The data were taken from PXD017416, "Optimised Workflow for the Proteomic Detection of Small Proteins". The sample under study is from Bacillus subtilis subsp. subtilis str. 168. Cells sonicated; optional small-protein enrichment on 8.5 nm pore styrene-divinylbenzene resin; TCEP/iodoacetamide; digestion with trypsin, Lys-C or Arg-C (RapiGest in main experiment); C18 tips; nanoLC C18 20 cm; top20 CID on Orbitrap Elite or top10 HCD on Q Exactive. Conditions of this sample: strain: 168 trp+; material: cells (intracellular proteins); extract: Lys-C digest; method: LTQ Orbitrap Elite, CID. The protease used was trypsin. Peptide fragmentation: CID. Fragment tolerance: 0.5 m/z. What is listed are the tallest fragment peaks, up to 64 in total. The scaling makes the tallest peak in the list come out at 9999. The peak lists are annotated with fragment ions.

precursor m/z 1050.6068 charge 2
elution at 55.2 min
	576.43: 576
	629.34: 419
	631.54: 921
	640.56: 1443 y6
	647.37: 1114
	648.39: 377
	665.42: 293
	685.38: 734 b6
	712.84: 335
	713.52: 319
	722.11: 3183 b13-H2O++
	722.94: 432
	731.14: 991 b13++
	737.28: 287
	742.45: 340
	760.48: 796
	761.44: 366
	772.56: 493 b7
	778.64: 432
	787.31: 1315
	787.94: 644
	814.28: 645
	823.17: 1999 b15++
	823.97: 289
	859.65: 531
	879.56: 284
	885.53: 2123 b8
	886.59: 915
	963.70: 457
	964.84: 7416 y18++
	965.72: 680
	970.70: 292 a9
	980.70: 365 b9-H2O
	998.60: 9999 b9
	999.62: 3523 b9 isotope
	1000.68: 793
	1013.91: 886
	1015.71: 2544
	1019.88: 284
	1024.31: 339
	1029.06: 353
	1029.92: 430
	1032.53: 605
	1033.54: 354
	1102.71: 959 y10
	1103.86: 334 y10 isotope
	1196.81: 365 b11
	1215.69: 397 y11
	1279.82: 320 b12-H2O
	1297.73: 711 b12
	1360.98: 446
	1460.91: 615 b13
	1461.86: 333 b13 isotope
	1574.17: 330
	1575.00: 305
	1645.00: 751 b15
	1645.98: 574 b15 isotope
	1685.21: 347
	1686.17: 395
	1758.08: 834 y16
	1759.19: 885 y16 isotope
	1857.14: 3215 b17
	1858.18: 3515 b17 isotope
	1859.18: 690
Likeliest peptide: D(+57.02)IGRSVSLLPTTYIAIVPK
Probability correct: 0.50
Alternatives: (+57.02)-DIGRSVSLLPTTYIAIVPK (0.25)
Precursor neutral mass: 2099.199 Da